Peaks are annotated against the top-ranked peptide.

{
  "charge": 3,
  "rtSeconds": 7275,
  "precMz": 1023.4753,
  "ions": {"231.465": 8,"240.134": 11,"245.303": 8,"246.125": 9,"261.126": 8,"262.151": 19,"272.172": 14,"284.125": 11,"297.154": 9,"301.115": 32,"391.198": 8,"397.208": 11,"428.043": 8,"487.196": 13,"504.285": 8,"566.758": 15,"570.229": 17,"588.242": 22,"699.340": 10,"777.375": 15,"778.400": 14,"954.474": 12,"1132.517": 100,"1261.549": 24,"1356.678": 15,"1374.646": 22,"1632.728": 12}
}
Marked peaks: 262.151 is y2, 391.198 is y3, 504.285 is y4, 777.375 is y7, 1132.517 is y10, 566.758 is y10++, 1261.549 is y11, 1374.646 is y12, 1632.728 is y16, 301.115 is b3, 487.196 is b4, 588.242 is b5, 570.229 is b5-H2O, 240.134 is internal PAA, 284.125 is internal PDA, 397.208 is internal PDAL
Top candidate: DGQWTPDALPAAAAAGGGSLEPEEGSELESR (90%)
Modifications: none; Chemical formula: C129H198N36O51; Mass error: +1.1 ppm; Explained intensity: 75%; Backbone bonds with an ion: 11 of 30; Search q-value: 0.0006; Source protein: Chromodomain-helicase-DNA-binding protein 1-like (Chd1l, Q9CXF7); Residues: 541-571; Protein's organism: Mus musculus; Precursor neutral mass: 3067.404 Da

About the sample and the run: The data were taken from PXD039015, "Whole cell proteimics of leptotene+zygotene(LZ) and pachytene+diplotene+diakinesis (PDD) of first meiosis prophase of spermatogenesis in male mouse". This sample is of Mus musculus origin. Protease: trypsin. Instrument: Q Exactive Plus; fragmentation: HCD.